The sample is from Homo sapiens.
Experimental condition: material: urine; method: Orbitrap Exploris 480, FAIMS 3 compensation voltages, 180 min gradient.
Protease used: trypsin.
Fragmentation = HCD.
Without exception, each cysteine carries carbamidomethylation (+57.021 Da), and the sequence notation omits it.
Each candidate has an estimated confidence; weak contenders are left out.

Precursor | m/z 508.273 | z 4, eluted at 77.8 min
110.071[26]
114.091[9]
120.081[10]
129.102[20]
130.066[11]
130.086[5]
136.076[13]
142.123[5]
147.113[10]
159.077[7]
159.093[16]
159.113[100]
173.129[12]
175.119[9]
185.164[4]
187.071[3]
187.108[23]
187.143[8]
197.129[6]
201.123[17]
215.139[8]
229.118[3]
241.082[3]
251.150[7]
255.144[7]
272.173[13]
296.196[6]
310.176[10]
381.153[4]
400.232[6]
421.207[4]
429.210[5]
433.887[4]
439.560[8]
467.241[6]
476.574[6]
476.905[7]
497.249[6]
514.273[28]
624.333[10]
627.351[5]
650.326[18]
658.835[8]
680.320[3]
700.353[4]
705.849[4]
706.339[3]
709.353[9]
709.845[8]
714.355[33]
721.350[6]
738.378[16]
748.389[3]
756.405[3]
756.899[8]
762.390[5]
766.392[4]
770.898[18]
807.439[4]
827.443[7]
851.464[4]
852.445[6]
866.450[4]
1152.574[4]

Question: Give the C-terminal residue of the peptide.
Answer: Lysine (K)

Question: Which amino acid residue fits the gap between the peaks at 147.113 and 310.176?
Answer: Subtraction gives 163.063, which matches the residue mass of tyrosine (Y) (163.063).

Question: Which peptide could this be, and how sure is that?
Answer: SVLTVLHQDWLNGKEYK
How sure: 0.99
Lower-ranked matches: none close

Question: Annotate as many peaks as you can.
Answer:
y1 147.113
y2 310.176
y5 624.333
y6 738.378
y7 851.464
y9 1152.574
y11^2+ 709.353
b2 187.108
y1-H2O 129.102
y1-NH3 130.086
y3-H2O 421.207
y6-NH3 721.350
b15-NH3^2+ 852.445
a2 159.113
internal-TV-CO 173.129
internal-LT-CO 187.143
internal-LT-H2O 197.129
internal-TV 201.123
internal-LT 215.139
internal-LH 251.150
internal-HQD 381.153
internal-NGKE 429.210
immonium H 110.071
immonium Y 136.076
immonium W 159.093

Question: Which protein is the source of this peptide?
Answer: Immunoglobulin gamma-1 heavy chain (P0DOX5), residues 306 to 322; it is shared, with other genes numbering 3.

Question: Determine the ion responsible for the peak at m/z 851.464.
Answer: You are looking at y7 at m/z 851.464, which corresponds to the last 7 residues (LNGKEYK), charge 1+.